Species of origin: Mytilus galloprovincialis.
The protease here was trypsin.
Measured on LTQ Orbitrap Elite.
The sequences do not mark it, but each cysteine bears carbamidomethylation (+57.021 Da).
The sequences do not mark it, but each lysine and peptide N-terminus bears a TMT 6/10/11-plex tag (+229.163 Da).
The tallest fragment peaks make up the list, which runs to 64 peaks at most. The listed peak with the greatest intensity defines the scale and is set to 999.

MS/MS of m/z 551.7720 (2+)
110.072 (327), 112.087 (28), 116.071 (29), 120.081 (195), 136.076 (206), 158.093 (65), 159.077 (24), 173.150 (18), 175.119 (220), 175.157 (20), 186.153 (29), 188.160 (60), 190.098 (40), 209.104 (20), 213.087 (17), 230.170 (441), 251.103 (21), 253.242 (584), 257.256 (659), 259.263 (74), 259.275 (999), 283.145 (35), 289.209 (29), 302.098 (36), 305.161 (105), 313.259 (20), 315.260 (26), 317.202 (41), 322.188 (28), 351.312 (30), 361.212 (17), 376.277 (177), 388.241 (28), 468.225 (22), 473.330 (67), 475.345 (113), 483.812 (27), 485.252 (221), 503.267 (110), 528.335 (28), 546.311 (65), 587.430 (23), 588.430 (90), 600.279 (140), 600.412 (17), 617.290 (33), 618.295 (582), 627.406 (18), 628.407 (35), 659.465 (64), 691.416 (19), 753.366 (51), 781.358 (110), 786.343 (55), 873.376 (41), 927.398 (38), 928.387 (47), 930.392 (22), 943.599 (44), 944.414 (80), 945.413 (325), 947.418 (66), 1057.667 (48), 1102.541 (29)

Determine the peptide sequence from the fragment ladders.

The precursor's neutral mass is 1101.529 Da, given m/z 551.7720 and charge 2+.

y series | from C-terminus | start H2O + H+ (19.018):
y1 175.119: +156.101 = R
y2 322.188: +147.069 = F
y3 485.252: +163.064 = Y
y4 600.279: +115.027 = D
y? 786.343: +186.064 = a gap (could be W, or A + D, or E + G, in either order)
Gap from the last y ion to MH+: 316.19 = S with the terminal +229.16

b ladder from the N-terminus, baseline proton = 1.007:
b1 317.202: +316.195 = S with the terminal +229.16
b2 388.241: +71.039 = A
b3 503.267: +115.026 = D
b4 618.295: +115.028 = D
b5 781.358: +163.063 = Y
(MH+ - H2O) less the final b ion: 303.17 = a gap (could be F + R, in either order)

So the match is SADDYFR, and its mass works out to 1101.529 Da.

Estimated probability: 0.99
Assignments: 112.087 R-NH3 immonium, 120.081 F immonium, 136.076 Y immonium, 158.093 y1-NH3, 175.119 y1, 230.170 whole tag, 289.209 a1, 302.098 internal ADD, 305.161 y2-NH3, 317.202 b1, 322.188 y2, 388.241 b2, 468.225 y3-NH3, 485.252 y3, 503.267 b3, 600.279 y4, 618.295 b4, 753.366 a5, 781.358 b5, 786.343 y6, 1102.541 prec